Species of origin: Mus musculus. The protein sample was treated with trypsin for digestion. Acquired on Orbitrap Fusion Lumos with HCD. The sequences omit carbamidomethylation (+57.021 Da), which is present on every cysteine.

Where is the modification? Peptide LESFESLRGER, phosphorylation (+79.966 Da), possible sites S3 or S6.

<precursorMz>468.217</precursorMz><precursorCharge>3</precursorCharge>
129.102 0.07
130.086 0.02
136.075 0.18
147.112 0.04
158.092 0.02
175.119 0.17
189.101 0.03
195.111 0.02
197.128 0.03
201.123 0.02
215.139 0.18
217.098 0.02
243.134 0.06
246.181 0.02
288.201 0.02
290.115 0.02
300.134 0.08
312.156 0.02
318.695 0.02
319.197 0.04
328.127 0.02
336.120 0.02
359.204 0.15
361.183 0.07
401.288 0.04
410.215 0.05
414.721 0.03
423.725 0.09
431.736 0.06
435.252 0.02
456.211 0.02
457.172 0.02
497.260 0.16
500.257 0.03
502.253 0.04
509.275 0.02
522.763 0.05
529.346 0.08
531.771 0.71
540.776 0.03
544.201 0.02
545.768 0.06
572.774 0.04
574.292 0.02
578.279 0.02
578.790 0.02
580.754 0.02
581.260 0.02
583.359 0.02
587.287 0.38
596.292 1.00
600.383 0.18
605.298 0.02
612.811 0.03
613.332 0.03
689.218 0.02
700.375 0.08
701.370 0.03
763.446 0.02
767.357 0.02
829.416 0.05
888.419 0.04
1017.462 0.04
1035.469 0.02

Position of the modification: S3. Written out: LES[Phospho]FESLRGER. Putting the modification on S3 matches y6++ at 359.204, y7++ at 423.725 and y8++ at 497.260; putting it on S6 does not.

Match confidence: very high
Interpreted peaks:
y1-NH3+	158.09
y1+	175.12
internal SL	201.12
a2+	215.14
b2+	243.13
b3-H3PO4+	312.16
y6++	359.20
y3+	361.18
y7-H2O++	414.72
y7++	423.73
y8++	497.26
y4-NH3+	500.26
y9-H3PO4++	531.77
y9++	580.75
y9++ isotope	581.26
y10-H3PO4++	596.29
y6-NH3+	700.38
y7-NH3+	829.42